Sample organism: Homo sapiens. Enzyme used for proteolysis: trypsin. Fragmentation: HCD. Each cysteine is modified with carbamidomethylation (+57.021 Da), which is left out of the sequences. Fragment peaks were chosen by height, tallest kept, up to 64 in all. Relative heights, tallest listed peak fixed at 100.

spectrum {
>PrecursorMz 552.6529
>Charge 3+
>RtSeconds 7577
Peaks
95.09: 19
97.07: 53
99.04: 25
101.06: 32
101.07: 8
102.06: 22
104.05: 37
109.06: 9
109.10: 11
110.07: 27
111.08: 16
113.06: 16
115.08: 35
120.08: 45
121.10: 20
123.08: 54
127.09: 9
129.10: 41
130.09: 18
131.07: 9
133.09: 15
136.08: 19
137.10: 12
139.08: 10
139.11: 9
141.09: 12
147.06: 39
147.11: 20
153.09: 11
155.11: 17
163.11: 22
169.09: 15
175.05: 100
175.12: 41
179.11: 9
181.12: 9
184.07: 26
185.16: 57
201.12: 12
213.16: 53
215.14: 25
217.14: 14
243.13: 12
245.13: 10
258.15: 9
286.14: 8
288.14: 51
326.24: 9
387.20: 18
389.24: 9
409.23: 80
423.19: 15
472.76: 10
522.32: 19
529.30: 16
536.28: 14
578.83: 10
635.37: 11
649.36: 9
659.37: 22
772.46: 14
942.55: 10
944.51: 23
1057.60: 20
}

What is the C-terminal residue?
That is arginine (R).

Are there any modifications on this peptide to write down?
Yes, this peptide has carbamylation on the N-terminus.

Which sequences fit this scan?
[+43.0058]-MLVLVLGDLHIPHR
Certainty: almost certain, 99%
Next best: none

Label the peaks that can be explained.
104.05	imm. M
110.07	imm. H
147.06	a1
175.05	b1
175.12	y1
286.14	int LGD
288.14	b2
326.24	int LVL
387.20	b3
409.23	y3
472.76	y8^2
522.32	y4
529.30	y9^2
578.83	y10^2
635.37	y11^2
659.37	y5
772.46	y6
944.51	y8
1057.60	y9

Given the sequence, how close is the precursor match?
Computed m/z 552.6520, giving +1.7 ppm error.

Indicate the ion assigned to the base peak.
The peak at m/z 175.05 is assigned to b1, which represents the first residue (M), charge 1+.

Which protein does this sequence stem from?
Vacuolar protein sorting-associated protein 29 (VPS29, Q9UBQ0), residues 1 to 14.

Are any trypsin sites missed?
Zero missed sites.